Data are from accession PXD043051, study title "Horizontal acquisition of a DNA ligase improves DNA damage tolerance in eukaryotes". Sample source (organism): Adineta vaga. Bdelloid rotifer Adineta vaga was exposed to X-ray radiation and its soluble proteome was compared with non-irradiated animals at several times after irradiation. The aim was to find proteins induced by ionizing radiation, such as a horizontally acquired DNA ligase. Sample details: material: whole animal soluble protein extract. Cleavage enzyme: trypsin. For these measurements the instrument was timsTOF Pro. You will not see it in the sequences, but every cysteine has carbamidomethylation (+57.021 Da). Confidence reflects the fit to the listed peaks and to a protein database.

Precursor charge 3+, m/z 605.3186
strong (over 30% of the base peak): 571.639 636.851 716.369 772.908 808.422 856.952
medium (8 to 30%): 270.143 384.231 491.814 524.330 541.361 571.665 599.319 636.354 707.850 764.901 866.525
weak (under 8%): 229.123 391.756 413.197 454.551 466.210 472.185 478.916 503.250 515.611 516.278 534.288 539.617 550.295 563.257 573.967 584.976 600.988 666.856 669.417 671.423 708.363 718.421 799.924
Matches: {"TPALCCEVTLQPLRR": 0.99}
Modified residues: only the fixed ones
Error: +0.1 ppm
Intensity explained: 79%
Cleavages seen: 9 of 14
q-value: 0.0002
Neutral mass: 1812.934 Da
Stretches of unproven order: C6-E7, V8-T9, P12-R15
Fragment assignments: b(3)+ at 270.143, y(6)++ at 391.756, y(8)++ at 491.814, y(12)+++ at 515.611, y(4)-NH3+ at 524.330, y(4)+ at 541.361, y(14)+++ at 571.639, p-H2O+++ at 599.319, y(10)++ at 636.354, y(10)++ isotope at 636.851, y(5)+ at 669.417, y(11)-NH3++ at 707.850, y(11)++ at 716.369, y(12)++ at 772.908, y(13)-NH3++ at 799.924, y(13)++ at 808.422, y(14)++ at 856.952, y(7)-NH3+ at 866.525